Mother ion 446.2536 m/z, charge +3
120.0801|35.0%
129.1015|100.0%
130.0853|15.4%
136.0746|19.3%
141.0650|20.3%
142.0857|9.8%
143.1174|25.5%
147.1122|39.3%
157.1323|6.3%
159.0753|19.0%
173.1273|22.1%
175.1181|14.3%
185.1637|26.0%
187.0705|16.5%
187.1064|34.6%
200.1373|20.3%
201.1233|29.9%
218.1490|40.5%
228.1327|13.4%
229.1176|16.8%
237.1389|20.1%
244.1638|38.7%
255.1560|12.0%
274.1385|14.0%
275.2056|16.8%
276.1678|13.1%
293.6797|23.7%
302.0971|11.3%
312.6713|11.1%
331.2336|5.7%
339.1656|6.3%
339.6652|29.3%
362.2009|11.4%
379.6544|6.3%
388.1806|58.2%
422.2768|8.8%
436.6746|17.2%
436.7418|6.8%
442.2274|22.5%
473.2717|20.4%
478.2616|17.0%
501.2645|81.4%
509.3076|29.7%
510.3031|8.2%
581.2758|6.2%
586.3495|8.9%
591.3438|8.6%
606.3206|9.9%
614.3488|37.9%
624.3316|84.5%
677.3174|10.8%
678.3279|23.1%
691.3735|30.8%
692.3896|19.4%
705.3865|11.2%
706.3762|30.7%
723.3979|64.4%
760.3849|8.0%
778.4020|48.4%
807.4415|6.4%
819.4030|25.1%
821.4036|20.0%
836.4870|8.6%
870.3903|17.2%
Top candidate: SK[Carboxymethyl]NLLVDSFKK
Assignment confidence: likely, 70%
Other contenders: something else [long shot, 30%]
Assigned peaks: imm F at 120.0801; y1-H2O at 129.1015; y1-NH3 at 130.0853; y1 at 147.1122; y4++ at 255.1560; b2 at 274.1385; y2 at 275.2056; y5++ at 312.6713; y6++ at 362.2009; b3 at 388.1806; y3 at 422.2768; a4 at 473.2717; b4 at 501.2645; y4 at 509.3076; a5 at 586.3495; y5-H2O at 606.3206; b5 at 614.3488; y5 at 624.3316; y6-H2O at 705.3865; y6-NH3 at 706.3762; y6 at 723.3979; y7 at 836.4870

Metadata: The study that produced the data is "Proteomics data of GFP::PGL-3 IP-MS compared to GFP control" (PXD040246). This one is from Caenorhabditis elegans. Experimental condition: material: embryos; treatment: heat stress (26 °C); extract: GFP-Trap immunoprecipitation. Cleaved with trypsin. Run on Orbitrap Exploris 480, fragmented with HCD.